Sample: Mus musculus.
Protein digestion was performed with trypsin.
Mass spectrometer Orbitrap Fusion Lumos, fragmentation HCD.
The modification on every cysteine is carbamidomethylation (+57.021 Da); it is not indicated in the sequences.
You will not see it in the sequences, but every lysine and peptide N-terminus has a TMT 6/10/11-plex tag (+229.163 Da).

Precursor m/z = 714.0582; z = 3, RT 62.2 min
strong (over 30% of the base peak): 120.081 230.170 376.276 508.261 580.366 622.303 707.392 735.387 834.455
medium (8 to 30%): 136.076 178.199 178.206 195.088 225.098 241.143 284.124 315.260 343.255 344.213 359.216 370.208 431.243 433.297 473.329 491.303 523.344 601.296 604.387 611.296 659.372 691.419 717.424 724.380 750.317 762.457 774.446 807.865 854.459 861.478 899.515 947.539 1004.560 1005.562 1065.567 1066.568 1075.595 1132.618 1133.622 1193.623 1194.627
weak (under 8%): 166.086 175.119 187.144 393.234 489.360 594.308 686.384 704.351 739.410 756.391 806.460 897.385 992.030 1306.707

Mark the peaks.
120.081 immonium F; 136.076 immonium Y; 195.088 GH internal; 230.170 intact tag; 359.216 y4++; 376.276 y1; 393.234 b1; 431.243 y6++; 508.261 b2; 523.344 y2; 580.366 y3; 594.308 a3; 622.303 b3; 707.392 a4; 717.424 y4; 735.387 b4; 774.446 y5; 806.460 a5; 834.455 b5; 861.478 y6; 947.539 b6; 1004.560 b7; 1005.562 b7 M+1; 1065.567 y8; 1066.568 y8 M+1; 1075.595 b8; 1132.618 b9; 1133.622 b9 M+1; 1193.623 y10; 1306.707 y11

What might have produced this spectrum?
- YDNIVIGAGFSGHGFK - confident

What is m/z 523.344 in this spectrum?
The ion y2 gives the peak at m/z 523.344; it corresponds to the last 2 residues (FK), charge 1+.